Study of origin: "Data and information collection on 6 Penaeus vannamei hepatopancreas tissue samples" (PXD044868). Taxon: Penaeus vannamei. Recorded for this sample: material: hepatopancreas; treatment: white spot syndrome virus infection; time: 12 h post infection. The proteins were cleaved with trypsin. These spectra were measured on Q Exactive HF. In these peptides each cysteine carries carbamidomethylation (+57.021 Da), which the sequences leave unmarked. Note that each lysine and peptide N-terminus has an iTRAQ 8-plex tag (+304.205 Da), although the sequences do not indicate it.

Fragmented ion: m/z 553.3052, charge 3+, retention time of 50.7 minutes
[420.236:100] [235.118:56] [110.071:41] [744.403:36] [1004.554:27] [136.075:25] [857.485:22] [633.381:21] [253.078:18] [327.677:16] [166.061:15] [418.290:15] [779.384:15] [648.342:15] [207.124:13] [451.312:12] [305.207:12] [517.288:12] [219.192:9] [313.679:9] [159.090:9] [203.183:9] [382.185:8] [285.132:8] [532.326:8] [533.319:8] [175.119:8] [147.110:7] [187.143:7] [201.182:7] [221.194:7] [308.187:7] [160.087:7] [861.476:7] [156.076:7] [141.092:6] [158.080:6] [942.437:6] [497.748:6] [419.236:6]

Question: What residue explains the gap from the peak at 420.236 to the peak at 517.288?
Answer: A gap of 97.052 fits proline (P), residue mass 97.053.

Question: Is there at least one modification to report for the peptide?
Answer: No, there is none to report.

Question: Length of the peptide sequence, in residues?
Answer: The peptide is 11 residues long.

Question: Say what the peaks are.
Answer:
| m/z | ion |
|---|---|
| 532.326 | y4 |
| 744.403 | y6 +PD |
| 857.485 | y7 +L |
| 1004.554 | y8 +F |
| 420.236 | b1 +D |
| 517.288 | b2 +P |
| 327.677 | b3++ +H |
| 207.124 | internal-PH-CO |
| 235.118 | internal-PH |
| 285.132 | internal-HF |
| 382.185 | internal-PHF |
| 110.071 | immonium H |

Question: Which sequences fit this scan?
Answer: DPHFLPDRLPF - very high

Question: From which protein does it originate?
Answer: Afadin (C7M84_024150, A0A3R7QLI1), residues 75 to 85.

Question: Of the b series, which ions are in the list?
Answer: b1, b2 and b3.